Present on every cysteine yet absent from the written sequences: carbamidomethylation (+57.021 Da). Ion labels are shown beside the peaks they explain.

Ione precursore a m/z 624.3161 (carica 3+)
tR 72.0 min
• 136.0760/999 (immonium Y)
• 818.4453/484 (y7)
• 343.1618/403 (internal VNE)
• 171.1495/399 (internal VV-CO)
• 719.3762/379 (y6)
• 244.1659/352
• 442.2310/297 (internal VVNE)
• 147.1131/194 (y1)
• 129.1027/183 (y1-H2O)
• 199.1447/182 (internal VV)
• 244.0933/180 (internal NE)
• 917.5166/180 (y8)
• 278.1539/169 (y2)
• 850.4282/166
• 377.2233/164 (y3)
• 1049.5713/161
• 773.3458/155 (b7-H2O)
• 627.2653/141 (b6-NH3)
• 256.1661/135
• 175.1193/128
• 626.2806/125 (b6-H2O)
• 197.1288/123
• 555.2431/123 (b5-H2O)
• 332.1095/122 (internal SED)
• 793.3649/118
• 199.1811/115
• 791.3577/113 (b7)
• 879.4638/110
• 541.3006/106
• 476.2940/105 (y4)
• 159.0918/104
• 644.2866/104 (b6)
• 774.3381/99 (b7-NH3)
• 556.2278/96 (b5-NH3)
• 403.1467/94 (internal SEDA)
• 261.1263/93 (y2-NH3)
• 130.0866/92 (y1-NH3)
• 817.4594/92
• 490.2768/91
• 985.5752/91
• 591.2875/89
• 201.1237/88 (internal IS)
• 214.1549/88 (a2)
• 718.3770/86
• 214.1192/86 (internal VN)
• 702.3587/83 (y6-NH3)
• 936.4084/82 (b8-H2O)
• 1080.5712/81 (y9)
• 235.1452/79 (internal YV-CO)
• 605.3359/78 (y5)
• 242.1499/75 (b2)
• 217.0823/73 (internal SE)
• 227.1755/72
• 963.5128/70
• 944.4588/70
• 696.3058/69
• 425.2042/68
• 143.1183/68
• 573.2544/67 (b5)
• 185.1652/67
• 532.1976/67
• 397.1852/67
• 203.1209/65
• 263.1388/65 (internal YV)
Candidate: QISEDAFYVVNEVVMK (firm)
Modifications: none
Chemical formula: C84H131N19O27S
Calculated monoisotopic mass: 1869.9183 Da
Matched intensity: 71%
Measured neutral mass: 1869.926 Da

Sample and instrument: The proteins underwent trypsin digestion. Fragmentation mode: HCD.